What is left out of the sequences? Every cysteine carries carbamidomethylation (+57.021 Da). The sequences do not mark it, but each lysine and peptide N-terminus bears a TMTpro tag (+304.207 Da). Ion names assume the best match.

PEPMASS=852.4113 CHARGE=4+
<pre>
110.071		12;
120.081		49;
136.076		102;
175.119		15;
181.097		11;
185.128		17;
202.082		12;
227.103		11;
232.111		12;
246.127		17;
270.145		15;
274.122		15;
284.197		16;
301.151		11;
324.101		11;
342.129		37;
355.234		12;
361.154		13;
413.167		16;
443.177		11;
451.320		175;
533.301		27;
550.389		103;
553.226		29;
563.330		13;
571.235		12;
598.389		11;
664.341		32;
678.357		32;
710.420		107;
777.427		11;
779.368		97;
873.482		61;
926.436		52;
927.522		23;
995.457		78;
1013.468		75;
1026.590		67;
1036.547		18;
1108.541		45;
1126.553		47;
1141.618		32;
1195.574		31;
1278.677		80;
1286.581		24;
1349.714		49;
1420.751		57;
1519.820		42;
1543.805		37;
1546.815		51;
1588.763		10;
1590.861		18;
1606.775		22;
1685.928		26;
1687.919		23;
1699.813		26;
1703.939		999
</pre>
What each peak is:
- 451.320: y1 +K
- 550.389: y2 +V
- 710.420: y3 +C
- 873.482: y4 +Y
- 1036.547: y5 +Y
- 1606.775: y11
- 533.301: b2 +NN
- 664.341: b3 +M
- 779.368: b4 +D
- 926.436: b5 +F
- 1013.468: b6 +S
- 1126.553: b7 +I
- 1286.581: b8 +C
- 1699.813: b12
- 1588.763: y11-H2O
- 995.457: b6-H2O
- 1108.541: b7-H2O
- 301.151: int. SNV
- 342.129: int. PED
- 361.154: int. SIC
- 413.167: int. PEDA
- 443.177: int. TPED
- 571.235: int. PEDAGT
- 120.081: Imm-F
- 136.076: Imm-Y
Proposed sequence: NNMDFSICISNVTPEDAGTYYCVK (very high)
Chemical formula: C135[13C]14H230N32[15N]4O48S3 | Bonds covered: 14 of 23 | Measured neutral mass: 3405.616 Da

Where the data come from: Sample species: Rattus norvegicus. Sample details: material: hippocampus; time: aged (70 weeks old at start); tmt mix: ethanol gavage and water gavage rats; fraction: 2. Cleavage enzyme: trypsin. Spectra were acquired on Q Exactive HF.